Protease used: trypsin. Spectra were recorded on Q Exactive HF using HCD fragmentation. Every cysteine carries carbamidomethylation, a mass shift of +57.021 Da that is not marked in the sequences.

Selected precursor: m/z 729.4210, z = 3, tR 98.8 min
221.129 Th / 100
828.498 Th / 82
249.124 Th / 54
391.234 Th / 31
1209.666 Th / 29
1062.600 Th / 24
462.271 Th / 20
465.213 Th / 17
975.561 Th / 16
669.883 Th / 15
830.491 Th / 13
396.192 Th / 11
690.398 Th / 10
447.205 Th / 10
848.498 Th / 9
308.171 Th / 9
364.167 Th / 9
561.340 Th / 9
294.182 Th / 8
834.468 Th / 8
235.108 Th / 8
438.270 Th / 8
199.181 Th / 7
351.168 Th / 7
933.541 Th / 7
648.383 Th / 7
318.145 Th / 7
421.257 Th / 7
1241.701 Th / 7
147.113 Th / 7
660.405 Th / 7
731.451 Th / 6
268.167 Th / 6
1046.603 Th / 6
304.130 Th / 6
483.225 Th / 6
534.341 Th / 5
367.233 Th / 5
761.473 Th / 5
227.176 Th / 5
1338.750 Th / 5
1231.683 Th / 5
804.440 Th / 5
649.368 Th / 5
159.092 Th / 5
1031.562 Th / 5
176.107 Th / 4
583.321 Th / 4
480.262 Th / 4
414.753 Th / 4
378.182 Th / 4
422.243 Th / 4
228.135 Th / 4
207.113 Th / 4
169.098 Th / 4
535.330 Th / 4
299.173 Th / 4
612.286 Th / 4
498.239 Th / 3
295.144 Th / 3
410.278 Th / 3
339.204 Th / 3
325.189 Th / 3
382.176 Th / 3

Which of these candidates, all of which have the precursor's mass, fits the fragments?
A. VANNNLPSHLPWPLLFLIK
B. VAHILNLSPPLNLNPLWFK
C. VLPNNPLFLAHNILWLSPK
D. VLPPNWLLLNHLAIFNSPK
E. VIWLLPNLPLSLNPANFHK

B = VAHILNLSPPLNLNPLWFK.

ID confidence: almost certain
Peak assignments:
- 147.113: y1
- 159.092: immonium W
- 294.182: y2
- 308.171: b3
- 421.257: b4
- 480.262: y3
- 534.341: b5
- 648.383: b6
- 669.883: y11++
- 690.398: y5
- 761.473: b7
- 804.440: y6
- 830.491: b8-H2O
- 848.498: b8
- 1031.562: y8
- 1241.701: y10
- 1338.750: y11
Probably co-isolated: TFFSFPAVVAPFK/2 at m/z 729.40, with b2 249.124, y3 391.234, b3 396.192, y4 462.271, b4 483.225, y5 561.340, y6 660.405, y8 828.498, y9 975.561, y10 1062.600, y11 1209.666